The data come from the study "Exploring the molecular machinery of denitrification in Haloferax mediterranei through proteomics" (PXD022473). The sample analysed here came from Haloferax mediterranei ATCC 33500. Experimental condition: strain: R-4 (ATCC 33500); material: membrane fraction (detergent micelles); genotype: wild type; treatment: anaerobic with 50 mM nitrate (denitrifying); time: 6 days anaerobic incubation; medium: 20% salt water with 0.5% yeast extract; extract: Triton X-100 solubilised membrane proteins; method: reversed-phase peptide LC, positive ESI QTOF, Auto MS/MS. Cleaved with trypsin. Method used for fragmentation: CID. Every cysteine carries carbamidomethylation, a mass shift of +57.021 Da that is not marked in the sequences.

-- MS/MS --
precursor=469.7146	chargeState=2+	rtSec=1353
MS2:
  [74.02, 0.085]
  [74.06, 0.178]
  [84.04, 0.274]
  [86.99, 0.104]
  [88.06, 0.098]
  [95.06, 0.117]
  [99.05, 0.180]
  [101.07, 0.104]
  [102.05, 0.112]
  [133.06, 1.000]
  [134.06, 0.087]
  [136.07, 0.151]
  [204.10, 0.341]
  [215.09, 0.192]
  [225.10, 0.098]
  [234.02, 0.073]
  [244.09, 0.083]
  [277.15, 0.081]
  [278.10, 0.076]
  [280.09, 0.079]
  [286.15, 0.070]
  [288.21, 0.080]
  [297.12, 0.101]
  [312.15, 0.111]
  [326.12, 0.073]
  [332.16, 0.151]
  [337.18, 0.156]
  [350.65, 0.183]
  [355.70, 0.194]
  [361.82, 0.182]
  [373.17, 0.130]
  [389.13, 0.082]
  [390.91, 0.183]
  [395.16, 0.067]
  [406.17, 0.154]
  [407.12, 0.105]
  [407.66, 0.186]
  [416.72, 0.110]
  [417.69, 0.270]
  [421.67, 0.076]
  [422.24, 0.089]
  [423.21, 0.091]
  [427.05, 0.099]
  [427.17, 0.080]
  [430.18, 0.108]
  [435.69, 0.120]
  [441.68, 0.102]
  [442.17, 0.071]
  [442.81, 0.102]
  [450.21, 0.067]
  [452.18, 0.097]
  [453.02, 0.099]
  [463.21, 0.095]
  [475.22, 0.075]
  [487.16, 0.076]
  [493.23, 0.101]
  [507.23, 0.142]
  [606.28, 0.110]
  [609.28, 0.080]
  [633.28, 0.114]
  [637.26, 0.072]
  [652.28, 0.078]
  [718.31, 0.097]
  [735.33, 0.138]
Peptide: ESLYNQAN (confidence 0.95)
Modifications: none; Calculated monoisotopic mass: 937.4141 Da; Error: +0.6 ppm; Protein match: ABC transporter substrate-binding protein (oppA, I3R270); Position in protein: 521-528; Termini: one end was not made by the enzyme; Residues whose order the peaks leave open: E1-Y4
Ions assigned:
- y1, 133.06
- y2, 204.10
- y3, 332.16
- b4, 493.23
- b6, 735.33
- b3-H2O, 312.15
- b4-H2O, 475.22
- a1, 102.05
- int(YNQ), 406.17
- immonium E-H2O, 84.04
- immonium Q, 101.07
- immonium Y, 136.07
- y1 isotope, 134.06